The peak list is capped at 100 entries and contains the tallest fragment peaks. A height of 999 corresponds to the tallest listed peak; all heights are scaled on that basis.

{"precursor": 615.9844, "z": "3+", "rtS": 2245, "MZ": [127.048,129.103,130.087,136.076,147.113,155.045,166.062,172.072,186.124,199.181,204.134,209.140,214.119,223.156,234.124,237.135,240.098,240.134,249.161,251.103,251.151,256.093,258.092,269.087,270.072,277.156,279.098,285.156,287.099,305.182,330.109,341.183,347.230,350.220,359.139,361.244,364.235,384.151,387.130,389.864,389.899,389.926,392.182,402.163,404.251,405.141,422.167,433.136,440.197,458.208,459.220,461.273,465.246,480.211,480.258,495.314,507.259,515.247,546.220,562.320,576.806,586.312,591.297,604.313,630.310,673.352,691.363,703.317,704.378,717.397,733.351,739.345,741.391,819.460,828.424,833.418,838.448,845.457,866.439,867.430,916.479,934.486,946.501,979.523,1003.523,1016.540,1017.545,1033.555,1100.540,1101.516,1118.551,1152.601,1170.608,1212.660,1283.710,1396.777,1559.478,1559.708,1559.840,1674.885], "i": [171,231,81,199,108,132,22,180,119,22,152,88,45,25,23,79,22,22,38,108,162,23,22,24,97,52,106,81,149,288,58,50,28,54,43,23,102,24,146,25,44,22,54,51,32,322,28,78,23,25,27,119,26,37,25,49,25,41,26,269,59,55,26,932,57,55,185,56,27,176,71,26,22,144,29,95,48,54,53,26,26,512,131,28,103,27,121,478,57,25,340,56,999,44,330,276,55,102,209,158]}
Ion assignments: y11 = 1170.608, y9 = 934.486, y10 = 1033.555, y3 = 305.182, y13 = 1396.777, y6 = 562.320, y1-H2O = 129.103, y14 = 1559.840, Imm-Y = 136.076, y7 = 691.363, b2 = 172.072, int(LH) = 251.151, y15 = 1674.885, y2 = 204.134, b3 = 287.099, y8 = 819.460, b2-NH3 = 155.045, y5 = 461.273, y2-H2O = 186.124, int(DY-CO) = 251.103, y1 = 147.113, int(DY) = 279.098, int(LLH) = 364.235, b3-NH3 = 270.072, int(HV-CO) = 209.140, y1-NH3 = 130.087, int(HV) = 237.135, b4-NH3 = 433.136, y11-H2O++ = 576.806, y11-H2O = 1152.601, y7-H2O = 673.352, int(DYL) = 392.182, int(LHV) = 350.220, int(YL) = 277.156, int(YL-CO) = 249.161, y4 = 404.251, int(LHVD) = 465.246, y9-H2O = 916.479, b5-NH3 = 546.220, int(LH-CO) = 223.156, int(HVDK) = 480.258, b3-H2O = 269.087
Candidate sequences:
1. GNDYLLHVDKETGVTGK (prob. 99%)
Modifications: none | Molecular formula: C80H128N22O28 | Theoretical neutral mass: 1844.9268 Da | Precursor error: +2.5 ppm | Share of listed intensity explained: 58% | Bond coverage: 14 of 16 | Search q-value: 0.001 | From protein: 34 kDa membrane antigen (tpd, A0A0B7H054) | Observed mass: 1844.931 Da | Stretches of unproven order: G1-N2

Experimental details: Digestion: trypsin. Spectra were acquired on Q Exactive.